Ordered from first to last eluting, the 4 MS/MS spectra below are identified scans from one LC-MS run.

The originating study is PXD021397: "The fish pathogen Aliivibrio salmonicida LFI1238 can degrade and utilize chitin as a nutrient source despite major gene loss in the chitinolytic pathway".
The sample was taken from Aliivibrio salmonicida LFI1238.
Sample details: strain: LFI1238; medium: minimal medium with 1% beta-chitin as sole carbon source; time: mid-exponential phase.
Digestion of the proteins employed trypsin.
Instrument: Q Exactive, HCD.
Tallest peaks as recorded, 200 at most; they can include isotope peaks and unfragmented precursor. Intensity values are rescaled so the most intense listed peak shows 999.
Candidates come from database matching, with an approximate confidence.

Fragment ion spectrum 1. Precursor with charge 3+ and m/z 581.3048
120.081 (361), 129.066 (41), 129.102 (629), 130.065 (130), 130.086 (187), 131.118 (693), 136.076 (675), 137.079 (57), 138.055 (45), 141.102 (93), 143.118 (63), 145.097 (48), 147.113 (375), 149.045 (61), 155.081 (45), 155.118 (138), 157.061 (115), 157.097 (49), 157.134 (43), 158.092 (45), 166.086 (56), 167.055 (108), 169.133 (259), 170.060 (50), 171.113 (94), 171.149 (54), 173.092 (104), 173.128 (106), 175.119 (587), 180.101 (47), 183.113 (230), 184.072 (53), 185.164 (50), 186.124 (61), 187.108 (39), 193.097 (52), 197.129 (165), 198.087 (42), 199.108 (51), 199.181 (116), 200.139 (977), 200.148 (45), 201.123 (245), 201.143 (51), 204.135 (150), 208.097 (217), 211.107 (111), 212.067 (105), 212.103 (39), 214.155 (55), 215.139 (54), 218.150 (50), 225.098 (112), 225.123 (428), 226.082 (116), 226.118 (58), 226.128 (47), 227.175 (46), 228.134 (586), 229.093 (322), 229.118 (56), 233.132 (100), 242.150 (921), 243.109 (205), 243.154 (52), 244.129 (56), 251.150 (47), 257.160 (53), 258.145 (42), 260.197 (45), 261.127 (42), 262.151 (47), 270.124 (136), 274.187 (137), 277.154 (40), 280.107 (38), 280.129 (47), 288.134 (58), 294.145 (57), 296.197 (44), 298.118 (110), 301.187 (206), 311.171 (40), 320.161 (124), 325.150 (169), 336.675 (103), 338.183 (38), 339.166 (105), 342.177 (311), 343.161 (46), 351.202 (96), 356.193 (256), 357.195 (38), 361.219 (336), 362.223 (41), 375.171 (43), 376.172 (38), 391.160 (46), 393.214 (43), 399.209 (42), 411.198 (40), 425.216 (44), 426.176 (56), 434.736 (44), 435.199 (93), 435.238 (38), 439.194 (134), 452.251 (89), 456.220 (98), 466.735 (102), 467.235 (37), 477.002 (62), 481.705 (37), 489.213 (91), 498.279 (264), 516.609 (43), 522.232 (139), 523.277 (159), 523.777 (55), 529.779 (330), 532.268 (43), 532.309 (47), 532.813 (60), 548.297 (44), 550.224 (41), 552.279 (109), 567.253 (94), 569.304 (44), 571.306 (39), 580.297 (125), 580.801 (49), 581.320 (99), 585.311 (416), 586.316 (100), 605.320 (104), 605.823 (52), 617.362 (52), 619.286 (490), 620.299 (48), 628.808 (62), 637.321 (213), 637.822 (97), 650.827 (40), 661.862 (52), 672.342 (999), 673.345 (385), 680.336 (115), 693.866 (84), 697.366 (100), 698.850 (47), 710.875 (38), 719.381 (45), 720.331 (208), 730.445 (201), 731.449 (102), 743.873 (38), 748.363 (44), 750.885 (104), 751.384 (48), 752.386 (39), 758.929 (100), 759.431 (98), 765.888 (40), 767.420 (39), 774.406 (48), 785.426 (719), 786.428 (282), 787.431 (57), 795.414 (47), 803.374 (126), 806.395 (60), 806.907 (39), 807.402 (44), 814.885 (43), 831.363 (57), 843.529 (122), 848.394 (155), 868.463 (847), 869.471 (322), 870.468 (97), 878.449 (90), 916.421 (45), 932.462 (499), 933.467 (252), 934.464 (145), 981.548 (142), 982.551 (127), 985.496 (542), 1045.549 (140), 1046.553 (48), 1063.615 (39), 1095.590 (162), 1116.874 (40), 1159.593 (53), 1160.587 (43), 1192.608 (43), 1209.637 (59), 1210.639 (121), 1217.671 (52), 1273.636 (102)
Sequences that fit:
1. IQNLNNIM[Oxidation]ISSHSVR, probability 0.99
Formula: C72H124N24O24S; Mass error: -0.9 ppm; Explained intensity: 43%; Protein's organism: Aliivibrio salmonicida; Precursor neutral mass: 1740.893 Da
Explained peaks: 175.119 y1 +R, 274.187 y2 +V, 361.219 y3 +S, 498.279 y4 +H, 585.311 y5 +S, 672.342 y6 +S, 336.675 y6²⁺, 785.426 y7 +I, 393.214 y7²⁺, 932.462 y8 +M[Oxidation], 466.735 y8²⁺, 1045.549 y9 +I, 523.277 y9²⁺, 1159.593 y10 +N, 1273.636 y11 +N, 637.321 y11²⁺, 693.866 y12²⁺ +L, 750.885 y13²⁺ +N, 242.150 b2 +IQ, 356.193 b3 +N, 697.366 b6 +LNN, 158.092 y1-NH3, 257.160 y2-NH3, 767.420 y7-H2O, 868.463 y8-CH4SO, 434.736 y8-CH4SO²⁺, 981.548 y9-CH4SO, 1095.590 y10-CH4SO, 1209.637 y11-CH4SO, 605.320 y11-CH4SO²⁺, 628.808 y11-NH3²⁺, 661.862 y12-CH4SO²⁺, 806.395 y14-NH3²⁺, 225.123 b2-NH3, 338.183 b3-H2O, 339.166 b3-NH3, 452.251 b4-NH3, 680.336 b6-NH3, 214.155 a2, 342.177 int. NLN, 375.171 int. NIM[Oxidation], 411.198 int. SHSV, 425.216 int. ISSH, 456.220 int. NLNN, 489.213 int. NNIM[Oxidation], 226.128 b2-NH3 iso1, 243.154 b2 iso1, 357.195 b3 iso1, 362.223 y3 iso1, 435.238 y8-CH4SO²⁺ iso1, 467.235 y8²⁺ iso1, 523.777 y9²⁺ iso1, 586.316 y5 iso1, 605.823 y11-CH4SO²⁺ iso1, 637.822 y11²⁺ iso1, 673.345 y6 iso1, 751.384 y13²⁺ iso1, 786.428 y7 iso1, 787.431 y7 iso2, 869.471 y8-CH4SO iso1, 870.468 y8-CH4SO iso2, 933.467 y8 iso1, 934.464 y8 iso2, 982.551 y9-CH4SO iso1, 1046.553 y9 iso1, 1160.587 y10 iso1
Probable co-eluting peptide: EWQTPSMER [z=2] - 435.199 y3, 522.232 y4, 619.286 y5, 720.331 y6, 848.394 y7

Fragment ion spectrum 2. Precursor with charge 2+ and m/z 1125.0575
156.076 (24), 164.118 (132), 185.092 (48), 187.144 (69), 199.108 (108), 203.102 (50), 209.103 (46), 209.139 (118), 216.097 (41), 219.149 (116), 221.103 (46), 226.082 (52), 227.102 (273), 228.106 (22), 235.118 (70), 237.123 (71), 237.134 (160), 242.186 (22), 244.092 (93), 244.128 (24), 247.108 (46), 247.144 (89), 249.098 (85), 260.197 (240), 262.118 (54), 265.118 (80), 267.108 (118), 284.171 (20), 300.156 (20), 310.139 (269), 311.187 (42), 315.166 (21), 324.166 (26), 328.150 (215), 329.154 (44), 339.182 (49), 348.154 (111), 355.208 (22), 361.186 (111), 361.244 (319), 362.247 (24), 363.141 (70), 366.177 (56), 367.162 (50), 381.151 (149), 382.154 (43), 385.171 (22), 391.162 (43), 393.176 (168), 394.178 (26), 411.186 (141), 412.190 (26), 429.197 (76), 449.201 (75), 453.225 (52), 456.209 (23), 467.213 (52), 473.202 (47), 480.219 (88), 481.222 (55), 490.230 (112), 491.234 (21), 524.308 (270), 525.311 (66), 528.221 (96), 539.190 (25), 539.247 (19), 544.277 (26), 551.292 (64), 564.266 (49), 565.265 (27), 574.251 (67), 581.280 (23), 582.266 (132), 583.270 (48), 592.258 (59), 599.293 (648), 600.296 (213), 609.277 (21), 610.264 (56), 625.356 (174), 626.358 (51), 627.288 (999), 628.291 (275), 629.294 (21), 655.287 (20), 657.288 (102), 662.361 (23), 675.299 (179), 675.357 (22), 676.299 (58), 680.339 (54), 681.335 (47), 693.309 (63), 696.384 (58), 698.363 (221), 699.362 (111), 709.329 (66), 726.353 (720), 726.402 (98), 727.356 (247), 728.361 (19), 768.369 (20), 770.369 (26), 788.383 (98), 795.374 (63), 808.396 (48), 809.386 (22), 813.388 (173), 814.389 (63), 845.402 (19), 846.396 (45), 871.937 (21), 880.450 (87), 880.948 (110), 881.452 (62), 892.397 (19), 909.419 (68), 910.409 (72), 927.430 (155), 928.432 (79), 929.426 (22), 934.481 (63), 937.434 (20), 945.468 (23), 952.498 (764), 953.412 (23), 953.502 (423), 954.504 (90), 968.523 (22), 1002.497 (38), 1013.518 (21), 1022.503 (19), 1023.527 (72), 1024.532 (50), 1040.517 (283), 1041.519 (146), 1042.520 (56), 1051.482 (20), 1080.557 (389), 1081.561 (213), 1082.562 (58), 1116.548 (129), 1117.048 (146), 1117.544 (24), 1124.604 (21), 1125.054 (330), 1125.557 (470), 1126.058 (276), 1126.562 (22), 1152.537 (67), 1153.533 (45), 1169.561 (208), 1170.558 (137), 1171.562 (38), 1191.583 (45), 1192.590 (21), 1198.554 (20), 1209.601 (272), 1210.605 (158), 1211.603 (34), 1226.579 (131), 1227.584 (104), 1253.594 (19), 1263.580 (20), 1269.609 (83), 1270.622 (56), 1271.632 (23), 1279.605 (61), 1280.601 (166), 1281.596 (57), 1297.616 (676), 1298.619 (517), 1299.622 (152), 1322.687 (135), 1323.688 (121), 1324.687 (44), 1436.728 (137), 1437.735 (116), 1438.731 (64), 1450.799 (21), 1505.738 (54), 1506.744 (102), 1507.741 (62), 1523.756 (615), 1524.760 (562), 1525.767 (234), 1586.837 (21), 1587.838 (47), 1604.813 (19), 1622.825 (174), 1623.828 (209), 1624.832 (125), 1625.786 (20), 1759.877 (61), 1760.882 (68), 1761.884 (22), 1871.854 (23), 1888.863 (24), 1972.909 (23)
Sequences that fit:
1. VFNEHVSNLEGAPETTYTIK, probability 0.99
Formula: C100H153N25O34; Mass error: -0.3 ppm; Explained intensity: 86%; Protein's organism: Aliivibrio salmonicida; Precursor neutral mass: 2248.100 Da
Explained peaks: 260.197 y2 +IK, 361.244 y3 +T, 524.308 y4 +Y, 625.356 y5 +T, 726.402 y6 +T, 952.498 y8 +PE, 1023.527 y9 +A, 1080.557 y10 +G, 1209.601 y11 +E, 1322.687 y12 +L, 1436.728 y13 +N, 1523.756 y14 +S, 1622.825 y15 +V, 1759.877 y16 +H, 880.450 y16²⁺, 247.144 b2 +VF, 361.186 b3 +N, 490.230 b4 +E, 627.288 b5 +H, 726.353 b6 +V, 813.388 b7 +S, 927.430 b8 +N, 1040.517 b9 +L, 1169.561 b10 +E, 1226.579 b11 +G, 1297.616 b12 +A, 1888.863 b17, 242.186 y2-H2O, 934.481 y8-H2O, 1191.583 y11-H2O, 1505.738 y14-H2O, 1506.744 y14-NH3, 1604.813 y15-H2O, 871.937 y16-NH3²⁺, 473.202 b4-NH3, 609.277 b5-H2O, 610.264 b5-NH3, 709.329 b6-NH3, 795.374 b7-H2O, 909.419 b8-H2O, 910.409 b8-NH3, 1022.503 b9-H2O, 1152.537 b10-NH3, 1279.605 b12-H2O, 1280.601 b12-NH3, 1871.854 b17-NH3, 219.149 a2, 599.293 a5, 698.363 a6, 1116.548 p-NH3²⁺, 1125.054 p²⁺, 185.092 int. TT-H2O, 199.108 int. PE-CO, 203.102 int. TT, 209.139 int. HV-CO, 216.097 int. NE-CO, 226.082 int. NE-H2O, 227.102 int. PE, 237.123 int. TY-CO, 237.134 int. HV, 244.092 int. NE, 247.108 int. TY-H2O, 249.098 int. EH-H2O, 262.118 int. FN, 265.118 int. TY, 267.108 int. EH, 300.156 int. LEG, 310.139 int. PET-H2O, 315.166 int. SNL, 324.166 int. HVS, 328.150 int. PET, 363.141 int. NEH-H2O, 366.177 int. EHV, 381.151 int. NEH, 391.162 int. FNE, 429.197 int. PETT, 467.213 int. TTYT, 480.219 int. NEHV, 528.221 int. FNEH, 592.258 int. PETTY, 693.309 int. PETTYT, 228.106 int. PE iso1, 329.154 int. PET iso1, 362.247 y3 iso1, 382.154 int. NEH iso1, 481.222 int. NEHV iso1, 491.234 b4 iso1, 525.311 y4 iso1, 600.296 a5 iso1, 626.358 y5 iso1, 628.291 b5 iso1, 629.294 b5 iso2, 699.362 a6 iso1, 727.356 b6 iso1, 728.361 b6 iso2, 814.389 b7 iso1, 880.948 y16²⁺ iso1, 881.452 y16²⁺ iso2, 928.432 b8 iso1, 953.502 y8 iso1, 954.504 y8 iso2, 1024.532 y9 iso1, 1041.519 b9 iso1, 1042.520 b9 iso2, 1081.561 y10 iso1, 1082.562 y10 iso2, 1117.048 p-NH3²⁺ iso1, 1117.544 p-NH3²⁺ iso2, 1125.557 p²⁺ iso1, 1126.058 p²⁺ iso2, 1126.562 p²⁺ iso3, 1153.533 b10-NH3 iso1, 1170.558 b10 iso1, 1171.562 b10 iso2, 1192.590 y11-H2O iso1, 1210.605 y11 iso1, 1211.603 y11 iso2, 1227.584 b11 iso1, 1281.596 b12-NH3 iso1, 1298.619 b12 iso1, 1299.622 b12 iso2, 1323.688 y12 iso1, 1324.687 y12 iso2, 1437.735 y13 iso1, 1438.731 y13 iso2, 1507.741 y14-NH3 iso1, 1524.760 y14 iso1, 1525.767 y14 iso2, 1623.828 y15 iso1, 1624.832 y15 iso2, 1760.882 y16 iso1, 1761.884 y16 iso2

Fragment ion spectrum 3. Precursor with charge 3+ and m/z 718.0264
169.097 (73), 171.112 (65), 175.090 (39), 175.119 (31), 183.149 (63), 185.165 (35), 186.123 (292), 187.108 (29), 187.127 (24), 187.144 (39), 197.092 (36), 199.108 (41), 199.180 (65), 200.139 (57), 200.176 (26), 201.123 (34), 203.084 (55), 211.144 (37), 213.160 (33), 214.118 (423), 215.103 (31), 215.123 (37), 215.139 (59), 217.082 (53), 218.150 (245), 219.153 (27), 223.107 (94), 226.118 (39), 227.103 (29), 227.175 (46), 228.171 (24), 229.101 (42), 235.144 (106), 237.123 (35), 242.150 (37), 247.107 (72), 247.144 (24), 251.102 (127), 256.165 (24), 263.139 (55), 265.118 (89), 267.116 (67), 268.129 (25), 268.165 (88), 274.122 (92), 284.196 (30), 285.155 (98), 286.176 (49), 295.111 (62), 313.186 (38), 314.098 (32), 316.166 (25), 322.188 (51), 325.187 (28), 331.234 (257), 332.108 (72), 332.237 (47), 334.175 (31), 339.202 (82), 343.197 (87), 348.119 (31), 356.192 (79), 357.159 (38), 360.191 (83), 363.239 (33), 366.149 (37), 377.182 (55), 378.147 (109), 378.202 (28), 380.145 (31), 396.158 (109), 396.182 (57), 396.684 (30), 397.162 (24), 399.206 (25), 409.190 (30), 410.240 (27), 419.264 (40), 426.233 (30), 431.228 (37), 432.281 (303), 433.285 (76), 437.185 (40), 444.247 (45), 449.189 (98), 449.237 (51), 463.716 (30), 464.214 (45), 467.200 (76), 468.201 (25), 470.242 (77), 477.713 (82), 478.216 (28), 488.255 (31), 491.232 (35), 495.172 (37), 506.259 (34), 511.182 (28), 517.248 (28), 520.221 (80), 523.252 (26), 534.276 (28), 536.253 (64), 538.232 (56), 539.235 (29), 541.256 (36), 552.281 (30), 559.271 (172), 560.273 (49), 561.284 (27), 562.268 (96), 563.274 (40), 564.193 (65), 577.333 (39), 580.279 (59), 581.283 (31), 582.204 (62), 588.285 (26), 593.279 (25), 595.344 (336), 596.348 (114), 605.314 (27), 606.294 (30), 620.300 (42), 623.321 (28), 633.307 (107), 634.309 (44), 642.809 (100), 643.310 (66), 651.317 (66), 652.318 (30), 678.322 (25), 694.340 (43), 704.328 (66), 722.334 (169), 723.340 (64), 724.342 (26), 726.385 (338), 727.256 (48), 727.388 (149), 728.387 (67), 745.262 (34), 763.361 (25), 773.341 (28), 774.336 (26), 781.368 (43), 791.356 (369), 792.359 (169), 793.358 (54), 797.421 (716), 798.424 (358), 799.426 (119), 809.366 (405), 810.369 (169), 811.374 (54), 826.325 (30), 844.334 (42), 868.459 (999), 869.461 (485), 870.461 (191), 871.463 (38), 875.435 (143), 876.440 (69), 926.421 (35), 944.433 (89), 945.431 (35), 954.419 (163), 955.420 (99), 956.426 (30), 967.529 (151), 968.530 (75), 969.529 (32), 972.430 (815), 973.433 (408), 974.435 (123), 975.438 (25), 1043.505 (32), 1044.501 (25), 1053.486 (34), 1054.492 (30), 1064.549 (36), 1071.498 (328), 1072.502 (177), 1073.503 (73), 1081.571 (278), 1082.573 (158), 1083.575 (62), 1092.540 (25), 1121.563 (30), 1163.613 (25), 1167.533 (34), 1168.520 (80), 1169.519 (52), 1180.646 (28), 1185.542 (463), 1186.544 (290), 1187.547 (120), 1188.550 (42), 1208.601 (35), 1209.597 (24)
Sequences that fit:
1. KVDTDYSYVNVAAMYTLAK, probability 0.99
Formula: C97H150N22O31S; Mass error: +0.7 ppm; Explained intensity: 83%; Protein's organism: Aliivibrio salmonicida; Precursor neutral mass: 2151.057 Da
Explained peaks: 218.150 y2 +AK, 331.234 y3 +L, 432.281 y4 +T, 595.344 y5 +Y, 726.385 y6 +M, 797.421 y7 +A, 868.459 y8 +A, 967.529 y9 +V, 1081.571 y10 +N, 1180.646 y11 +V, 228.171 b2 +KV, 343.197 b3 +D, 444.247 b4 +T, 559.271 b5 +D, 722.334 b6 +Y, 809.366 b7 +S, 972.430 b8 +Y, 1071.498 b9 +V, 536.253 b9²⁺, 1185.542 b10 +N, 593.279 b10²⁺, 642.809 b11²⁺ +V, 678.322 b12²⁺ +A, 200.139 y2-H2O, 201.123 y2-NH3, 577.333 y5-H2O, 1064.549 y10-NH3, 1163.613 y11-NH3, 211.144 b2-NH3, 325.187 b3-H2O, 426.233 b4-H2O, 541.256 b5-H2O, 704.328 b6-H2O, 791.356 b7-H2O, 396.182 b7-H2O²⁺, 954.419 b8-H2O, 477.713 b8-H2O²⁺, 1053.486 b9-H2O, 1167.533 b10-H2O, 1168.520 b10-NH3, 200.176 a2, 694.340 a6, 781.368 a7, 944.433 a8, 1043.505 a9, 171.112 int. VA, 175.090 int. AM-CO, 186.123 int. VN-CO, 187.108 int. VD-CO, 187.144 int. TL-CO, 203.084 int. AM, 214.118 int. VN, 215.103 int. VD, 215.139 int. TL, 217.082 int. DT, 223.107 int. YS-CO, 235.144 int. YV-CO, 237.123 int. YT-CO, 242.150 int. VAA, 247.107 int. YT-H2O, 251.102 int. YS, 263.139 int. YV, 265.118 int. YT, 267.116 int. MY-CO, 268.165 int. TLA-H2O, 274.122 int. AAM, 285.155 int. NVA, 286.176 int. TLA, 295.111 int. MY, 313.186 int. VNV, 314.098 int. DTD-H2O, 332.108 int. DTD, 356.192 int. NVAA, 360.191 int. YTL-H2O, 366.149 int. AMY, 377.182 int. YVN, 378.147 int. MYT-H2O, 378.202 int. YTL, 380.145 int. TDY, 396.158 int. MYT, 437.185 int. AAMY, 449.237 int. YTLA, 464.214 int. SYVN, 495.172 int. DTDY, 187.127 int. VN-CO iso1, 215.123 int. VN iso1, 219.153 y2 iso1, 332.237 y3 iso1, 396.684 b7-H2O²⁺ iso1, 397.162 int. MYT iso1, 433.285 y4 iso1, 478.216 b8-H2O²⁺ iso1, 560.273 b5 iso1, 596.348 y5 iso1, 643.310 b11²⁺ iso1, 723.340 b6 iso1, 724.342 b6 iso2, 727.388 y6 iso1, 728.387 y6 iso2, 792.359 b7-H2O iso1, 793.358 b7-H2O iso2, 798.424 y7 iso1, 799.426 y7 iso2, 810.369 b7 iso1, 811.374 b7 iso2, 869.461 y8 iso1, 870.461 y8 iso2, 871.463 y8 iso3, 945.431 a8 iso1, 955.420 b8-H2O iso1, 956.426 b8-H2O iso2, 968.530 y9 iso1, 969.529 y9 iso2, 973.433 b8 iso1, 974.435 b8 iso2, 975.438 b8 iso3, 1044.501 a9 iso1, 1054.492 b9-H2O iso1, 1072.502 b9 iso1, 1073.503 b9 iso2, 1082.573 y10 iso1, 1083.575 y10 iso2, 1169.519 b10-NH3 iso1, 1186.544 b10 iso1, 1187.547 b10 iso2, 1188.550 b10 iso3

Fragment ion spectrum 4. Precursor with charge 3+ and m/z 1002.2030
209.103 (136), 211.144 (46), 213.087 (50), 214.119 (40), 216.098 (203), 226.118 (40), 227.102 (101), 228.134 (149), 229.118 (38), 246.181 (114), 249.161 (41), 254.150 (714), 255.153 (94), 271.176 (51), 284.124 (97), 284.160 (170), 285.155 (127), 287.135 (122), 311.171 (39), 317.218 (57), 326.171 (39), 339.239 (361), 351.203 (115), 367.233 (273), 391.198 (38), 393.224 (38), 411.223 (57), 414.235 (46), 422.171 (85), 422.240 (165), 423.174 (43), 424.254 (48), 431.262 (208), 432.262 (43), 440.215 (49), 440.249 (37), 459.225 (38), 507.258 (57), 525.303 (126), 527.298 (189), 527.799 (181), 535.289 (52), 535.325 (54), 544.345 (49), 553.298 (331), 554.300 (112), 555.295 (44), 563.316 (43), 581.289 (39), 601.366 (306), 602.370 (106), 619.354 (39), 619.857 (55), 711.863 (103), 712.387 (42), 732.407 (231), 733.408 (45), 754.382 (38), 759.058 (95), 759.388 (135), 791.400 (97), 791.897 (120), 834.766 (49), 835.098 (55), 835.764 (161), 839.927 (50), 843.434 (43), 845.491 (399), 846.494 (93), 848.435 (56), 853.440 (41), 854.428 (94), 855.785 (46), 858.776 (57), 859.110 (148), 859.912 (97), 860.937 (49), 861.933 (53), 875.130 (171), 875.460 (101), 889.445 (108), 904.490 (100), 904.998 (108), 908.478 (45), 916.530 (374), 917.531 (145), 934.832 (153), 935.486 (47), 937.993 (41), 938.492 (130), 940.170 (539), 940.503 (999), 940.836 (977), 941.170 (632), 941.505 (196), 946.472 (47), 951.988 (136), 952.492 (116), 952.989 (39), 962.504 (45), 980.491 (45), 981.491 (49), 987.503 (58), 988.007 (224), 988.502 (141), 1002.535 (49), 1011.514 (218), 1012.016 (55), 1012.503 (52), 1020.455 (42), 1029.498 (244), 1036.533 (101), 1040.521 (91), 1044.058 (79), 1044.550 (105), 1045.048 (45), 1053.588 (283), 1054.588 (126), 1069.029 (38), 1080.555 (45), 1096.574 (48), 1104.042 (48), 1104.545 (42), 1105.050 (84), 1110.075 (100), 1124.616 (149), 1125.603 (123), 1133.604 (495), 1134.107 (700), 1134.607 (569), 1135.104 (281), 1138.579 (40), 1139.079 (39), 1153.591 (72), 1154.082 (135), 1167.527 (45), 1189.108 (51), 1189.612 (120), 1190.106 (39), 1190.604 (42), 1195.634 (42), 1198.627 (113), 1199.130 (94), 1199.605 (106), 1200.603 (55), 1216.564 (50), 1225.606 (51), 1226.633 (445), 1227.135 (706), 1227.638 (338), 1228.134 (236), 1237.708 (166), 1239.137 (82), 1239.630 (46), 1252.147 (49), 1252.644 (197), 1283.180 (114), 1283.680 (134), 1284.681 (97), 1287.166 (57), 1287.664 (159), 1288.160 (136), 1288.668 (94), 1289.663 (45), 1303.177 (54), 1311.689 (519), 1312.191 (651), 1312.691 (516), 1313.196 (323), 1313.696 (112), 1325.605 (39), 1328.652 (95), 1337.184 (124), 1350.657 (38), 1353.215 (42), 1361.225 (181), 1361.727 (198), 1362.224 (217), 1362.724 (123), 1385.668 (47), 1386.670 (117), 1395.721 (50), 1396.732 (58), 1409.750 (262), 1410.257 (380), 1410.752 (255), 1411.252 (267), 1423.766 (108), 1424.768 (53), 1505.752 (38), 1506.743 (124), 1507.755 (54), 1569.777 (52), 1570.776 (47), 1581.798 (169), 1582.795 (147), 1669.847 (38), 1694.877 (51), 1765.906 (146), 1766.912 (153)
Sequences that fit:
1. SVPVGLGEPVFDRLDADIAHALMGINAVK, probability 0.99
Formula: C134H218N36O40S; Mass error: +0.7 ppm; Explained intensity: 64%; Protein's organism: Aliivibrio salmonicida; Precursor neutral mass: 3003.587 Da
Explained peaks: 246.181 y2 +VK, 317.218 y3 +A, 431.262 y4 +N, 544.345 y5 +I, 601.366 y6 +G, 732.407 y7 +M, 845.491 y8 +L, 916.530 y9 +A, 1053.588 y10 +H, 527.298 y10²⁺, 1124.616 y11 +A, 1237.708 y12 +I, 619.354 y12²⁺, 1423.766 y14 +AD, 712.387 y14²⁺, 904.490 y17²⁺ +RLD, 1133.604 y21²⁺, 1226.633 y23²⁺ +GE, 1283.180 y24²⁺ +L, 1311.689 y25²⁺ +G, 1361.225 y26²⁺ +V, 1409.750 y27²⁺ +P, 940.170 y27³⁺, 284.160 b3 +SVP, 440.249 b5 +VG, 1080.555 b21²⁺, 1287.664 b25²⁺, 414.235 y4-NH3, 1189.612 y22-NH3²⁺, 1303.177 y25-NH3²⁺, 422.240 b5-H2O, 535.325 b6-H2O, 1036.533 b20-NH3²⁺, 228.134 int. GLG, 254.150 int. PVG, 284.124 int. GEP, 285.155 int. GIN, 326.171 int. EPV, 367.233 int. PVGL, 393.224 int. IAHA, 424.254 int. PVGLG, 459.225 int. PVFD, 553.298 int. PVGLGE, 255.153 int. PVG iso1, 432.262 y4 iso1, 527.799 y10²⁺ iso1, 554.300 int. PVGLGE iso1, 602.370 y6 iso1, 619.857 y12²⁺ iso1, 733.408 y7 iso1, 846.494 y8 iso1, 904.998 y17²⁺ iso1, 917.531 y9 iso1, 940.503 y27³⁺ iso1, 940.836 y27³⁺ iso2, 941.170 y27³⁺ iso3, 1054.588 y10 iso1, 1134.107 y21²⁺ iso1, 1134.607 y21²⁺ iso2, 1135.104 y21²⁺ iso3, 1190.106 y22-NH3²⁺ iso1, 1190.604 y22-NH3²⁺ iso2, 1227.135 y23²⁺ iso1, 1227.638 y23²⁺ iso2, 1228.134 y23²⁺ iso3, 1283.680 y24²⁺ iso1, 1288.160 b25²⁺ iso1, 1288.668 b25²⁺ iso2, 1312.191 y25²⁺ iso1, 1312.691 y25²⁺ iso2, 1313.196 y25²⁺ iso3, 1361.727 y26²⁺ iso1, 1362.224 y26²⁺ iso2, 1362.724 y26²⁺ iso3, 1410.257 y27²⁺ iso1, 1410.752 y27²⁺ iso2, 1411.252 y27²⁺ iso3, 1424.768 y14 iso1